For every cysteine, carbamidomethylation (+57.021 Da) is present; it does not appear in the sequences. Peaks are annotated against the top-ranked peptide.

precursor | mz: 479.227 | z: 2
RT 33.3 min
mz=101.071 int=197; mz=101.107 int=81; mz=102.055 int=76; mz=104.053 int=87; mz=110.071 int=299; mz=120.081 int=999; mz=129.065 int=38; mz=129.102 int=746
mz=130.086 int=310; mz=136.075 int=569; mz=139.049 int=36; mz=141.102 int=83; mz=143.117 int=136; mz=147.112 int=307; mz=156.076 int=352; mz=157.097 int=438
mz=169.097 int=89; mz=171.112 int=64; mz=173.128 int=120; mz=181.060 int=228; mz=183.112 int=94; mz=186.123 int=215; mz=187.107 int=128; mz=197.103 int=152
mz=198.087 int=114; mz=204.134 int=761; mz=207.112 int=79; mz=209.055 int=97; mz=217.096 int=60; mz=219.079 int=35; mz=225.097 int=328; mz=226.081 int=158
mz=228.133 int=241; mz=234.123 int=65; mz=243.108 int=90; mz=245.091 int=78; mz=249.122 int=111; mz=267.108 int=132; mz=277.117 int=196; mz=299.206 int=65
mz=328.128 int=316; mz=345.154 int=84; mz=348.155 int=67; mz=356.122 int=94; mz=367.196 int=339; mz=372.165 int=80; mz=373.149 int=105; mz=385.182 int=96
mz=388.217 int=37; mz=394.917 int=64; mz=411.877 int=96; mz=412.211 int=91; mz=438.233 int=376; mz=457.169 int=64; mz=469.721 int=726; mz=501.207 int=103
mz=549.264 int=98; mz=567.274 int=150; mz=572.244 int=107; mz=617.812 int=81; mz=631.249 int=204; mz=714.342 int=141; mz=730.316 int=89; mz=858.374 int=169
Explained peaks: 101.071 -> imm. Q; 104.053 -> imm. M; 110.071 -> imm. H; 129.102 -> a2; 156.076 -> y1; 157.097 -> b2; 228.133 -> b3; 267.108 -> y2-NH3; 385.182 -> y3; 631.249 -> y5; 730.316 -> y6; 858.374 -> y8
Top candidate: VGAVDMTQH [0.95]
Formula: C39H64N12O14S
Intensity explained: 25%
Organism: Brugia malayi
Cleavage: one end was not made by the enzyme
Residues whose order the peaks leave open: D5-M6, T7-Q8
Further peaks fit a co-eluting peptide: QNFEAYGK, charge 2, m/z 478.73; its peaks: 147.112 -> y1; 204.134 -> y2; 243.108 -> b2; 367.196 -> y3; 438.233 -> y4; 567.274 -> y5; 714.342 -> y6

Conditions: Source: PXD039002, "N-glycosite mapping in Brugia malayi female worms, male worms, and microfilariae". organism=Brugia malayi. The sample was digested using trypsin. How were the spectra acquired? On Q Exactive, using HCD.